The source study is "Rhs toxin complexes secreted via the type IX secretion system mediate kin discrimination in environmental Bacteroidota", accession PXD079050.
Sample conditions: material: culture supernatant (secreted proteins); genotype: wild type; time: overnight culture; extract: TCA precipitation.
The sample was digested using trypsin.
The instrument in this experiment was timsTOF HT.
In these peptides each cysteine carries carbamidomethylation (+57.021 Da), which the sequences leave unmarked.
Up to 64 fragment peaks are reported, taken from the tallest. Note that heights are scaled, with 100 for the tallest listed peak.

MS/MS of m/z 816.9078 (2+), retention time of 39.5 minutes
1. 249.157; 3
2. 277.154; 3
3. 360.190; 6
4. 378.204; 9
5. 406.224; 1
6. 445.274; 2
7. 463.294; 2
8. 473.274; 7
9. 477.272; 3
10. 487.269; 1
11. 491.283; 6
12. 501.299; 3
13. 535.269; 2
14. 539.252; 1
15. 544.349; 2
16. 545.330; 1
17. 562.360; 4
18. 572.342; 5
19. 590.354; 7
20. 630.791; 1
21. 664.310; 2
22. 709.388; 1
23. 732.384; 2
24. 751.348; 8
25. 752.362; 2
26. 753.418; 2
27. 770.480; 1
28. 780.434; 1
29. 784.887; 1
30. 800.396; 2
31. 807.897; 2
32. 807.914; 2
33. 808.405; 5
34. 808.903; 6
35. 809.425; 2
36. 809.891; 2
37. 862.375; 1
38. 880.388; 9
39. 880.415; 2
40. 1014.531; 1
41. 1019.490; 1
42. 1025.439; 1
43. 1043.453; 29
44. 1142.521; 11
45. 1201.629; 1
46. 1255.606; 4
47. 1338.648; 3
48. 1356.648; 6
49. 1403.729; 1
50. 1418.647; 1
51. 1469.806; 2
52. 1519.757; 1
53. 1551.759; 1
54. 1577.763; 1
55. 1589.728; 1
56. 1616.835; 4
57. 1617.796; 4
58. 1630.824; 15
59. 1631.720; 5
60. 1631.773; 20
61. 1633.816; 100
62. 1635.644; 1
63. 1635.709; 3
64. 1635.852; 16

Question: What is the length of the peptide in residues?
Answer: 14 amino acid residues.

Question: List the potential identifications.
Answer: LYTLVYESEESATK
Chance of being right: 0.99

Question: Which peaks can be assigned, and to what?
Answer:
* 249.157 = a2
* 277.154 = b2
* 360.190 = b3-H2O
* 378.204 = b3
* 406.224 = y4
* 463.294 = a4
* 473.274 = b4-H2O
* 477.272 = internal YTLV
* 491.283 = b4
* 535.269 = y5
* 562.360 = a5
* 572.342 = b5-H2O
* 590.354 = b5
* 664.310 = y6
* 751.348 = y7
* 753.418 = b6
* 807.897 = p-H2O^2
* 862.375 = y8-H2O
* 880.388 = y8
* 1025.439 = y9-H2O
* 1043.453 = y9
* 1142.521 = y10
* 1255.606 = y11
* 1338.648 = y12-H2O
* 1356.648 = y12

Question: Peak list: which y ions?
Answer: y4, y5, y6, y7, y8, y9, y10, y11 and y12.

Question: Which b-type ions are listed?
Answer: b2, b3, b4, b5 and b6.

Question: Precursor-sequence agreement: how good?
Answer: Taking 816.9038 as the calculated m/z, the error equals +4.9 ppm.

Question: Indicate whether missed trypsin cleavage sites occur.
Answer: Zero missed sites.